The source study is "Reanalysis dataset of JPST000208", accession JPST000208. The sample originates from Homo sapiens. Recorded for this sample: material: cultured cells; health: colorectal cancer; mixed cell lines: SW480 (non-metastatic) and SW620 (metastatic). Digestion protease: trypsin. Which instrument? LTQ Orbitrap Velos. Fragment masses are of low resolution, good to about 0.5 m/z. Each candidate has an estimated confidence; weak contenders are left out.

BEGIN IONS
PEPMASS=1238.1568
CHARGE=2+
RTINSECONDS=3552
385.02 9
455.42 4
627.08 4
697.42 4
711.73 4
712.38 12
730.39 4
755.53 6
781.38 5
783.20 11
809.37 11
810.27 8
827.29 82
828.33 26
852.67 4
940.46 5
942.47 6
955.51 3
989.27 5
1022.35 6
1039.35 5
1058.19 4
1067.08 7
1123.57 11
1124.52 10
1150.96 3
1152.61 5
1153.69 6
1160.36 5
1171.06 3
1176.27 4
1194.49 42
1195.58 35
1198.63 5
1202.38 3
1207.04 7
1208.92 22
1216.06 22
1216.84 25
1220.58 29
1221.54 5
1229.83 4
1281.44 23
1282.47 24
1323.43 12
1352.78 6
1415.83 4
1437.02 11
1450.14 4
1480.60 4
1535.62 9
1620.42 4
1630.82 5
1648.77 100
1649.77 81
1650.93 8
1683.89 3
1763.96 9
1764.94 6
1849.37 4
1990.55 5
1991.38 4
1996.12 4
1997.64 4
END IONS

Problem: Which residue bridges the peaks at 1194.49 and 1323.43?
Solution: It works out to 128.94, which fits glutamate (E) (residue mass 129.04).

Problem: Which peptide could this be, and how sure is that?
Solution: IRDTPEDIVLEAPASGLAFHPAR 0.99

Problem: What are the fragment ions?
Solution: 627.08 = y5, 955.51 = y9, 1123.57 = y11, 1194.49 = y12, 1323.43 = y13, 1535.62 = y15, 1648.77 = y16, 1763.96 = y17, 385.02 = b3, 712.38 = b6, 827.29 = b7, 940.46 = b8, 1039.35 = b9, 1152.61 = b10, 1281.44 = b11, 1352.78 = b12, 1996.12 = b19, 1630.82 = y16-H2O, 809.37 = b7-H2O, 1022.35 = b9-NH3, 828.33 = b7 iso1, 1195.58 = y12 iso1, 1649.77 = y16 iso1, 1764.94 = y17 iso1